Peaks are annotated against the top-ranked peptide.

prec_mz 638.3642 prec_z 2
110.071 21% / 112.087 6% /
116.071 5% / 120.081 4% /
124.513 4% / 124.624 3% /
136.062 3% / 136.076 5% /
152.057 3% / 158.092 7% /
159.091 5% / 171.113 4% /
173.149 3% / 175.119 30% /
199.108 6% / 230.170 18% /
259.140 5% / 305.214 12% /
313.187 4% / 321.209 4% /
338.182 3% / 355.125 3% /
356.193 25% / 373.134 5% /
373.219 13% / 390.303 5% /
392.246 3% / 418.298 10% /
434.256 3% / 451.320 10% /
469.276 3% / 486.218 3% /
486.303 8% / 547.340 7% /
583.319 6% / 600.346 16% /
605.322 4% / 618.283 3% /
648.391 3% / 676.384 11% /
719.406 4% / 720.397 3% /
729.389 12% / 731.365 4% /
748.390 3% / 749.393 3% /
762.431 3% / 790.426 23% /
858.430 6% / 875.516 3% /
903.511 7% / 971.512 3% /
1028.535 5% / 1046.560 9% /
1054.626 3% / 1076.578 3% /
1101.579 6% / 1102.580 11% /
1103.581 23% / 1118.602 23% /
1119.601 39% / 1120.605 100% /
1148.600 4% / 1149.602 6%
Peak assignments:
m/z 112.087: imm(R-NH3)
m/z 158.092: y1-NH3
m/z 175.119: y1
m/z 259.140: y2-NH3
m/z 305.214: intact tag
m/z 355.125: internal EEN-H2O
m/z 356.193: y3-NH3
m/z 373.134: internal EEN
m/z 373.219: y3
m/z 390.303: a1
m/z 418.298: b1
m/z 469.276: y4-NH3
m/z 486.218: internal EENL
m/z 486.303: y4
m/z 547.340: b2
m/z 583.319: y5-NH3
m/z 600.346: y5
m/z 648.391: a3
m/z 676.384: b3
m/z 729.389: y6
m/z 762.431: a4
m/z 790.426: b4
m/z 858.430: y7
m/z 875.516: a5
m/z 903.511: b5
Proposed sequence: (tmtpro)-LEENLPTR [99%]
Modified residues: a TMTpro tag on the N-terminus; Formula: C49[13C]7H95N13[15N]2O18; Monoisotopic mass: 1274.7155 Da; Explained intensity: 39%; Bonds covered: 6 of 7; Protein match: C2 domain-containing protein 5 (C2CD5, Q86YS7); Protein positions: 454-461; Taxon: Homo sapiens; Measured neutral mass: 1274.714 Da

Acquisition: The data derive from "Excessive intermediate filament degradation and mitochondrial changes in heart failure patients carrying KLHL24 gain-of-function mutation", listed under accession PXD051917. The sample was sourced from Homo sapiens. The peptides come from proteins digested with trypsin. Spectra were recorded on Orbitrap Exploris 480 using HCD fragmentation.